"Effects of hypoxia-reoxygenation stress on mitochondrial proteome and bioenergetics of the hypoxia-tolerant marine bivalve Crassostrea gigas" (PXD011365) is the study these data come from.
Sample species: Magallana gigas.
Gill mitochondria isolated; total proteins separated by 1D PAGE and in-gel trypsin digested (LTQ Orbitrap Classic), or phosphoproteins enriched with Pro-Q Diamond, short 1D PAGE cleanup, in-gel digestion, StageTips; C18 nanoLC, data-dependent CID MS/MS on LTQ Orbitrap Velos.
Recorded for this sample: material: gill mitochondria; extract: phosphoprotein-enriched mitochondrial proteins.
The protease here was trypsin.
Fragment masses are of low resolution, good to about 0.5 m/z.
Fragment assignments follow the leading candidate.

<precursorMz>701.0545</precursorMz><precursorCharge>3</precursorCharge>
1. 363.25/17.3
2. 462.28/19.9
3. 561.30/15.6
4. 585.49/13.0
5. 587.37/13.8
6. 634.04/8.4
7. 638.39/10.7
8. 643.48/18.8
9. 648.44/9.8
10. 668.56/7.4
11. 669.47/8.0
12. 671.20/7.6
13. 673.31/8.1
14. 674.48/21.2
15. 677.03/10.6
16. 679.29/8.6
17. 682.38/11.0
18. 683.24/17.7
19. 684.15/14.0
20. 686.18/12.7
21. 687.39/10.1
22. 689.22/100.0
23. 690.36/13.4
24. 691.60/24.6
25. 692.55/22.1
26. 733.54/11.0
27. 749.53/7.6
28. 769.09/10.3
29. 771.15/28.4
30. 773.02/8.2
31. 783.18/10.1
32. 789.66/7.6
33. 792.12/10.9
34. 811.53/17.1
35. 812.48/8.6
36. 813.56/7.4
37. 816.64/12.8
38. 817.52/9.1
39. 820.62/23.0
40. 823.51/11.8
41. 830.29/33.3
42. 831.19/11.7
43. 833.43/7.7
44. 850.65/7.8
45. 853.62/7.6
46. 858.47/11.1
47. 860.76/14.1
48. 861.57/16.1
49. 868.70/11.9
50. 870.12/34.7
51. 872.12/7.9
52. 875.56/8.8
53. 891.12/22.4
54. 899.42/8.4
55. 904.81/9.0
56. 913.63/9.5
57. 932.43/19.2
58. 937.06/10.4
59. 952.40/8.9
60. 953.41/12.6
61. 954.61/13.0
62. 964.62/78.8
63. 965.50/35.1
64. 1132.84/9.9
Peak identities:
ion	m/z
y3 +STR	363.25
y4 +V	462.28
y5 +V	561.30
y6 +I	674.48
y8 +SN	875.56
y9 +G	932.43
y15++	773.02
b11++	585.49
b15++	771.15
b16++ +V	820.62
b17++ +V	870.12
b18++ +S	913.63
y8-NH3	858.47
First choice: KIESVDVLDAVGSNIVVSTR
Confidence: 0.90
Mods: none
Mass error: -0.5 ppm
Matched intensity: 23%
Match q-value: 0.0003
Order not shown by the fragments: K1-V5, D6-V11, S13-N14, T19-R20